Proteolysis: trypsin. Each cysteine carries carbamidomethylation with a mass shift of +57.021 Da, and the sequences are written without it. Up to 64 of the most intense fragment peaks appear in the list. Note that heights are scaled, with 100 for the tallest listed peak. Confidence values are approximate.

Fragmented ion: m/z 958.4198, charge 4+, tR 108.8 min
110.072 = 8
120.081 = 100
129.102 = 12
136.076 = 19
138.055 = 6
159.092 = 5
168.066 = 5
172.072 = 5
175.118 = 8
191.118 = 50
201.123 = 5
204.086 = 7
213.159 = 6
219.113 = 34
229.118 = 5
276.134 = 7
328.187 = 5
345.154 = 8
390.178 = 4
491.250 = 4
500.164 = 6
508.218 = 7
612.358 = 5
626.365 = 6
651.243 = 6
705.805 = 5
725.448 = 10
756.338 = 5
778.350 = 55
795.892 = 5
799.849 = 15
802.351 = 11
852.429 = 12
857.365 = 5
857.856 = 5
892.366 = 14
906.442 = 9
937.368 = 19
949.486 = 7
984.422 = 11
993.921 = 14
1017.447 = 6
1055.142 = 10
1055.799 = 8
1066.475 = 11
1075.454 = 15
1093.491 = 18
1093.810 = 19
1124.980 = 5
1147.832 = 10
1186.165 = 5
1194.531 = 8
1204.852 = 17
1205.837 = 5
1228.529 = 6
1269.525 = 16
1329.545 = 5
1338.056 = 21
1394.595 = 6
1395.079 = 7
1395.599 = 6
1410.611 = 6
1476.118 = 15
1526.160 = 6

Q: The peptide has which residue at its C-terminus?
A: R (arginine).

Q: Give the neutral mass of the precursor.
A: In daltons, 3829.650, from (m/z − 1.00728) × 4.

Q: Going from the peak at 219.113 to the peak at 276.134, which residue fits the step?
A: A residue mass of 57.021, that of glycine (G), matches the observed gap of 57.021.

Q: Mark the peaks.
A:
175.12: y1
778.35: y7
906.44: y8
1066.48: y9
1194.53: y10
1410.61: y12
705.81: y12^2+
756.34: y13^2+
799.85: y14^2+
857.37: y15^2+
937.37: y16^2+
993.92: y17^2+
1075.45: y18^2+
1124.98: y19^2+
1269.53: y21^2+
1338.06: y22^2+
892.37: y22^3+
1394.60: y23^2+
1476.12: y24^2+
984.42: y24^3+
1017.45: y25^3+
1055.14: y26^3+
1093.49: y27^3+
1147.83: y28^3+
1204.85: y30^3+
1228.53: y31^3+
219.11: b2
276.13: b3
390.18: b4
1329.55: y22-NH3^2+
651.24: b6-NH3
191.12: a2
172.07: int. GN
201.12: int. DL-CO
213.16: int. LV
229.12: int. DL
328.19: int. DLV
491.25: int. YDLV
110.07: imm H
120.08: imm F
136.08: imm Y

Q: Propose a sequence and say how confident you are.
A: FAGNYDLVYLHCEVYLCDSTSEQCKPTCSGTR (confident, 99%)

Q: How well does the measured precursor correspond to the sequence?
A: Calc. m/z 958.4193, error +0.5 ppm.